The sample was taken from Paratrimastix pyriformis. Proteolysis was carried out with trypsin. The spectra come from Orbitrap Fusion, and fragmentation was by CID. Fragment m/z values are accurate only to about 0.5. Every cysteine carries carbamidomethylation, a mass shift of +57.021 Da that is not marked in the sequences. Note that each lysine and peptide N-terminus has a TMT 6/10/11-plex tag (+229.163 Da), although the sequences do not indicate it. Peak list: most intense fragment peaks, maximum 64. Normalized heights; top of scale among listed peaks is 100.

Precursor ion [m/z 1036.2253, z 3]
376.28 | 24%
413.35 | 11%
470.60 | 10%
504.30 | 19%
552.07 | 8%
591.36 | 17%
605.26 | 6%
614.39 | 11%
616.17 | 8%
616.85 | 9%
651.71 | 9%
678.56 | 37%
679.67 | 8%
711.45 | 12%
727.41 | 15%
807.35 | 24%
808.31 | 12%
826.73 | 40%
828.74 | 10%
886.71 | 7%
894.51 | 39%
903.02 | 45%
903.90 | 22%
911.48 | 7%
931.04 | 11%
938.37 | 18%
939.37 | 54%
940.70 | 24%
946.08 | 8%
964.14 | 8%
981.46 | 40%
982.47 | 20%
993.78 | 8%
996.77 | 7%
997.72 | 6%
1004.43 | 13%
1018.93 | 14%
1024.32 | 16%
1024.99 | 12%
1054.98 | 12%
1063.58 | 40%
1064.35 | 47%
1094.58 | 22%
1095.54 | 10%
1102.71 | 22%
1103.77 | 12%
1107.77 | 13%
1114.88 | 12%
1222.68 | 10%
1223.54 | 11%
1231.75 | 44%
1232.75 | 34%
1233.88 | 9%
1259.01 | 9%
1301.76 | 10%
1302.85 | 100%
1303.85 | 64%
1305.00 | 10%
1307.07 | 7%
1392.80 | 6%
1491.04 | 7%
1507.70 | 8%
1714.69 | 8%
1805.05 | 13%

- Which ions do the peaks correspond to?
  y1 at 376.28; y2 at 504.30; y3 at 591.36; y4 at 678.56; y5 at 807.35; y6 at 894.51; y7 at 981.46; y8 at 1094.58; y9 at 1222.68; y11 at 1392.80; y12 at 1507.70; y15 at 1805.05; y15^2 at 903.02; y16^2 at 938.37; b4 at 614.39; b5 at 727.41; b8 at 1102.71; b8^2 at 552.07; b9 at 1231.75; b10 at 1302.85; b15^2 at 886.71; b18^2 at 1063.58; b22^2 at 1259.01; y4 13C at 679.67; y5 13C at 808.31; y7 13C at 982.47; y8 13C at 1095.54; b8 13C at 1103.77; b9 13C at 1232.75; b10 13C at 1303.85

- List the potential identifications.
  1. SPTVLVLYEAPAEDGLQLSSESSQK - confident

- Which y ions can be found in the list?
  y1, y2, y3, y4, y5, y6, y7, y8, y9, y11, y12, y15 and y16.

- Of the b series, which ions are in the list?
  b4, b5, b8, b9, b10, b15, b18 and b22.